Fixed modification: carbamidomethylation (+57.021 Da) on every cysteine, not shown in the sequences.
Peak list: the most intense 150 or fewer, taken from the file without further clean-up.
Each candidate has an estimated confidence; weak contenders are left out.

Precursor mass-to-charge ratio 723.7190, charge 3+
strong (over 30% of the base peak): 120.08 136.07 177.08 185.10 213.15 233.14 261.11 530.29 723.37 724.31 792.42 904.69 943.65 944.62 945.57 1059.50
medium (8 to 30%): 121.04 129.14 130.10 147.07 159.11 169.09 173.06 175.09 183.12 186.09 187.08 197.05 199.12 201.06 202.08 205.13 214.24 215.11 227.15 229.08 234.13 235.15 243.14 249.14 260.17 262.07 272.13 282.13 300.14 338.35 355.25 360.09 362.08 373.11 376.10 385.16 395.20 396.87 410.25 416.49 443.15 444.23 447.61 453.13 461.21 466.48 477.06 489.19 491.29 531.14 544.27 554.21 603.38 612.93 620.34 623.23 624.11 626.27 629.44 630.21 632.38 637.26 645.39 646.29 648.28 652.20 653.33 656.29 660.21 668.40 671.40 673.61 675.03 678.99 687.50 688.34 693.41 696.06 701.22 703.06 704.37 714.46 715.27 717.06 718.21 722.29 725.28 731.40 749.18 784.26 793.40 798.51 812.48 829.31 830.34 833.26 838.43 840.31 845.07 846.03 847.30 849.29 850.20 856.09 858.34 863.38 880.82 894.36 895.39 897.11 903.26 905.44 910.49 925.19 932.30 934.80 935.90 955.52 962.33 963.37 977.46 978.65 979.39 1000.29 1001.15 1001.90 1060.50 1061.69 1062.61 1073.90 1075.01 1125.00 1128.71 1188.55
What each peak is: 120.08 imm F, 136.07 imm Y, 175.09 y1, 233.14 a2, 261.11 b2, 362.08 b3, 530.29 y9 2+, 544.27 y4, 645.39 y5, 717.06 y12 2+, 792.42 y6, 798.51 y13 2+, 856.09 y14 2+, 904.69 y15 2+, 1059.50 y9, 1060.50 y9 13C, 1188.55 y10
Proposed peptides:
* FLTPDYIMEPGIFTQLKR - almost certain, 99%
Formula: C102H157N23O27S
Precursor mass error: +0.5 ppm
Share of listed intensity explained: 21%
Protein: Negative elongation factor D (TH1, Q24134)
Taxon: Drosophila melanogaster

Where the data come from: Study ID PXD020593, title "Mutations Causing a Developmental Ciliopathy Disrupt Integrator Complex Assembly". Species listed for the study: Drosophila melanogaster and Homo sapiens. The enzyme used for digestion was trypsin. The experiment used Orbitrap Fusion as its mass spectrometer. Fragment tolerance: 0.5 m/z.